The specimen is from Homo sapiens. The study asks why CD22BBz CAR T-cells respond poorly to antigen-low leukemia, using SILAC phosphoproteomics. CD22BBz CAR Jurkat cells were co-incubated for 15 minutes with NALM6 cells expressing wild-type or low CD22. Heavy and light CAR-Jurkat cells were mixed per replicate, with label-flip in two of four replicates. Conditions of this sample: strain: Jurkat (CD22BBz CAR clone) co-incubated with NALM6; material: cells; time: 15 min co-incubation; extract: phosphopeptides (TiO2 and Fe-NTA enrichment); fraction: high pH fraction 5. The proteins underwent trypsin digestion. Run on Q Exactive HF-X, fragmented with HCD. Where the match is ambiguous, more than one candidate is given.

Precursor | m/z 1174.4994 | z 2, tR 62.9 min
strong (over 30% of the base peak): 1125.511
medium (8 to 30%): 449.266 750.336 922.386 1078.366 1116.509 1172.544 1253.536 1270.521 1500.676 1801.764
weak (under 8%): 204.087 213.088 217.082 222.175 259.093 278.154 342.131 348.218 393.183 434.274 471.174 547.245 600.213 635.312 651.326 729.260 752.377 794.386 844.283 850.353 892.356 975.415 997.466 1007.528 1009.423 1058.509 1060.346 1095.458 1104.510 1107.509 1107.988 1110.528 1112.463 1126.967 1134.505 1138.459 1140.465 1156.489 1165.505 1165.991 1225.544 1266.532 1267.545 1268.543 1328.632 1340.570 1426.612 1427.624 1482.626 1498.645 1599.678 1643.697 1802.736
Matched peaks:
mz,ion
222.175,y2 +AK(+4)
547.245,y5 +TGS(ph)
850.353,y8 +TSD
1095.458,y11 +SSA
1426.612,y14 +SMI
278.154,b2 +R(+6)D
393.183,b3 +D
635.312,b5 +IE
750.336,b6 +D
922.386,b8 +GD
1009.423,b9 +S
1140.465,b10 +M
1253.536,b11 +I
1340.570,b12 +S
1427.624,b13 +S
1498.645,b14 +A
1599.678,b15 +T
1801.764,b17 +SD
348.218,y4-98
449.266,y5-98
651.326,y7-98
752.377,y8-98
997.466,y11-98
1328.632,y14-98
1500.676,y16-98
892.356,b17-18^2
1112.463,a10
1225.544,a11
1125.511,parent-98^2
1165.505,parent-18^2
1165.991,parent-17^2
217.082,int DT
Candidate: R(+6)DDIEDGDSMISSATSDTGS(ph)AK(+4)
Match confidence: moderate, 80%
Other possibilities: R(+6)DDIEDGDSMISSATSDT(ph)GSAK(+4), very weak, 15%
Measured neutral mass: 2346.984 Da